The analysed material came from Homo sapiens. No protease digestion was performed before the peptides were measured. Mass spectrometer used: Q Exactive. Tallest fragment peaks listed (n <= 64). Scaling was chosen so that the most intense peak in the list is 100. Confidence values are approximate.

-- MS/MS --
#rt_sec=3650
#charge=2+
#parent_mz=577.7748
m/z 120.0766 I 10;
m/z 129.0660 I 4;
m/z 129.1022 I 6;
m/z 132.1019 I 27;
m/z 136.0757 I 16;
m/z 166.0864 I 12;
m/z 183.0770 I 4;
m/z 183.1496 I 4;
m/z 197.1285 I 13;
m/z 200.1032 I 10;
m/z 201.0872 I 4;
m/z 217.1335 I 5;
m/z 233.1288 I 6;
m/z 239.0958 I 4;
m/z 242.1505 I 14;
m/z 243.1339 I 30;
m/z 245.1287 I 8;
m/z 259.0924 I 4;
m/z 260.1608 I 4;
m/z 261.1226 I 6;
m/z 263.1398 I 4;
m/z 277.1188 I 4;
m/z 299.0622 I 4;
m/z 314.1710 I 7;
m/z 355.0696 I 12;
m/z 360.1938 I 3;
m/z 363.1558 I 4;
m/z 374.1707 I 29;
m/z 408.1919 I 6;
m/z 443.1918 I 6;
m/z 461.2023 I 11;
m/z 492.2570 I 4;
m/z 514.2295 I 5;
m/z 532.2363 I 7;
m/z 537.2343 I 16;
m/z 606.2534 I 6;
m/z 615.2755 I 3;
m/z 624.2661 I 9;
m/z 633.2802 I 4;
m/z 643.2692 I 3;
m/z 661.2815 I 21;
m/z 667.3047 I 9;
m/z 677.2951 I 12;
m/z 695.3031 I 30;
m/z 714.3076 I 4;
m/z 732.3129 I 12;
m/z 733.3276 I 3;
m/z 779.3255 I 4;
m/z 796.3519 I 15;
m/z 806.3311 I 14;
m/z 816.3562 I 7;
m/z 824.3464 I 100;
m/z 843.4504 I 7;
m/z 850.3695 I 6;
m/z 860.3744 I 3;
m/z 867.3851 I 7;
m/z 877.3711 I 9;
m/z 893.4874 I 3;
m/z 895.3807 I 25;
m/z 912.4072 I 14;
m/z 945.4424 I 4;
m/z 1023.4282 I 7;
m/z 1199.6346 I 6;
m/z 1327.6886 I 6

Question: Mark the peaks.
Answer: y1 (132.1019), immonium Y (136.0757), int AE-H2O (183.0770), int AQ (200.1032), int AE (201.0872), int PF-CO (217.1335), a2 (233.1288), y2-H2O (242.1505), y2-NH3 (243.1339), int PF (245.1287), y2 (260.1608), b2 (261.1226), int FE (277.1188), y3-NH3 (314.1710), int PFE (374.1707), b3 (408.1919), int PFES (461.2023), int PFESA (532.2363), b4 (537.2343), b5-H2O (606.2534), b5 (624.2661), int PFESAE (661.2815), a6 (667.3047), b6-H2O (677.2951), b6 (695.3031), a7 (796.3519), b7-H2O (806.3311), b7 (824.3464), a8 (867.3851), b8-H2O (877.3711), b8 (895.3807)

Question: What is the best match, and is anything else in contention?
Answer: YPFESAEAQL
Confidence: 0.90
Other candidates: PYFESAEAQL (prob. 0.05)
These differ by one swap of neighbours.

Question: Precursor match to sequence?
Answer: +5.1 ppm, based on a calculated m/z of 577.7719.

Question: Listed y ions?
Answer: y1 and y2.

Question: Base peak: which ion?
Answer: Identity of m/z 824.3464: b7 - the first 7 residues (YPFESAE), charge 1+.